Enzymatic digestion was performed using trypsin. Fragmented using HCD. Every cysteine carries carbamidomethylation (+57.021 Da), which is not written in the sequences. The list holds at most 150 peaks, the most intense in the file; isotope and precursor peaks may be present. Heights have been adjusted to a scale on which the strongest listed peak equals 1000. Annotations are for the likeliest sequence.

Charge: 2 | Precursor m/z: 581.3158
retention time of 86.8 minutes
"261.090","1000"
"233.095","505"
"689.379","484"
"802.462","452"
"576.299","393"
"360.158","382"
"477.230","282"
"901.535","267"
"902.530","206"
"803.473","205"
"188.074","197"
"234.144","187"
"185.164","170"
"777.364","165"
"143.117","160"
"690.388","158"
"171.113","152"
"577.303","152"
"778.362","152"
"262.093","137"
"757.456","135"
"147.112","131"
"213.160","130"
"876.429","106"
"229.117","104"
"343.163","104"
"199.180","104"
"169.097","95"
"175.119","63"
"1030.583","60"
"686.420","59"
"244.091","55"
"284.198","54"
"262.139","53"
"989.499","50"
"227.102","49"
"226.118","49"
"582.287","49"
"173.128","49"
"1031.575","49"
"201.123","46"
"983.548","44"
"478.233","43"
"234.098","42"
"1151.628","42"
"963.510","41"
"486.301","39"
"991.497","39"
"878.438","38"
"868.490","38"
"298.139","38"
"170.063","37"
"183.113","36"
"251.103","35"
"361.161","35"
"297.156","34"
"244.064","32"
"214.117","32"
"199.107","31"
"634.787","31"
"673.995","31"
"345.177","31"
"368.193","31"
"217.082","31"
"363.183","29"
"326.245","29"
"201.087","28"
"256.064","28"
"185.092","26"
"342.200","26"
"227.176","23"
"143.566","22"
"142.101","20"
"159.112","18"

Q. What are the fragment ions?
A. y1 +K (147.11), y2 +S (234.14), y3 +E (363.18), y4 +N (477.23), y5 +V (576.30), y6 +I (689.38), y7 +L (802.46), y8 +V (901.54), y9 +E (1030.58), b2 +ME (261.09), b3 +V (360.16), y3-H2O (345.18), a2 (233.10), int. VL-CO (185.16), int. LI-CO (199.18), int. EV-CO (201.12), int. VL (213.16), int. VN (214.12), int. ES (217.08), int. LI (227.18), int. EV (229.12), int. NE (244.09), int. VLI (326.25), int. EVL (342.20), int. VNE (343.16), a2 isotope (234.10), b2 isotope (262.09), b3 isotope (361.16), y4 isotope (478.23), y5 isotope (577.30), y6 isotope (690.39), y7 isotope (803.47)

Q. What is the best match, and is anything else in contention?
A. MEVLIVNESK [99%]

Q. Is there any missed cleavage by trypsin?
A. Count: 0.